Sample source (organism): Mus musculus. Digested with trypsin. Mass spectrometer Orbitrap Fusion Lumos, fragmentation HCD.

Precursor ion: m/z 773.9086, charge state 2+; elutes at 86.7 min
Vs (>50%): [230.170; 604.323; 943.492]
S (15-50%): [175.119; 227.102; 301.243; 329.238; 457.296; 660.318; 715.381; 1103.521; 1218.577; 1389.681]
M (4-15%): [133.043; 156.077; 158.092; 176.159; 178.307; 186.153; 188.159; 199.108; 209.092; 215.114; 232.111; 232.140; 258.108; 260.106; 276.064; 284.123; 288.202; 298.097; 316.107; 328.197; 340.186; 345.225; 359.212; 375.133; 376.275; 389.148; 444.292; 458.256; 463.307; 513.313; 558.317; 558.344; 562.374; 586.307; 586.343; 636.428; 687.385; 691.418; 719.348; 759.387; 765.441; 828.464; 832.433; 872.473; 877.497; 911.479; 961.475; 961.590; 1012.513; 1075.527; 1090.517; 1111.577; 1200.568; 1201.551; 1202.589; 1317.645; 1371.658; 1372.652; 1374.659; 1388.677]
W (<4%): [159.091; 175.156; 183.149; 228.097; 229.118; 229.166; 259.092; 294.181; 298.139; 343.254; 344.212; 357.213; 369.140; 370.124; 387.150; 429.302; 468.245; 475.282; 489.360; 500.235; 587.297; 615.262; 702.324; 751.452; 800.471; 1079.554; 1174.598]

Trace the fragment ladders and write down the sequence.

The precursor's neutral mass is 1545.803 Da, given m/z 773.9086 and charge 2+.

Reading the y ions from the C-terminus, with water plus a proton (19.018) as the start:
y1 175.119: +156.101 = R
y2 232.140: +57.021 = G
y3 345.225: +113.085 = L/I
y4 444.292: +99.067 = V
y5 604.323: +160.031 = C(+57.02)
y6 719.348: +115.025 = D
y7 832.433: +113.085 = L/I
y8 961.475: +129.042 = E
y9 1090.517: +129.042 = E
y10 1218.577: +128.060 = Q
Last y -> MH+ (whole peptide): 328.23 = V with the terminal +229.16

b ions: N-terminus first, starting mass one proton (1.007):
b1 329.238: +328.231 = V with the terminal +229.16
b2 457.296: +128.058 = Q
b3 586.343: +129.047 = E
b4 715.381: +129.038 = E
b5 828.464: +113.083 = L/I
b6 943.492: +115.028 = D
b7 1103.521: +160.029 = C(+57.02)
b8 1202.589: +99.068 = V
Interval from the last b ion to the full peptide (MH+ less H2O): 326.21 = a gap of unknown composition

Peptide: [TMT6plex]-VQEEIDC[Carbamidomethyl]VIGR | calculated mass: 1545.802 Da. The steps do not tell L from I, so the letters chosen there are not shown by the ladders.

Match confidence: 0.99
Peak assignments:
133.043,immonium C(cam)
158.092,y1-NH3
175.119,y1
215.114,y2-NH3
229.118,int. ID
230.170,cleaved tag
232.111,int. C[Carbamidomethyl]V-CO
232.140,y2
258.108,int. QE
259.092,int. EE
260.106,int. C[Carbamidomethyl]V
276.064,int. DC[Carbamidomethyl]
301.243,a1
328.197,y3-NH3
329.238,b1
345.225,y3
369.140,int. QEE-H2O
375.133,int. DC[Carbamidomethyl]V
387.150,int. QEE
389.148,int. IDC[Carbamidomethyl]
429.302,a2
444.292,y4
457.296,b2
500.235,int. QEEI
558.344,a3
586.343,b3
587.297,y5-NH3
604.323,y5
687.385,a4
702.324,y6-NH3
715.381,b4
719.348,y6
800.471,a5
828.464,b5
832.433,y7
943.492,b6
961.475,y8
1075.527,a7
1090.517,y9
1103.521,b7
1174.598,a8
1200.568,y10-H2O
1201.551,y10-NH3
1202.589,b8
1218.577,y10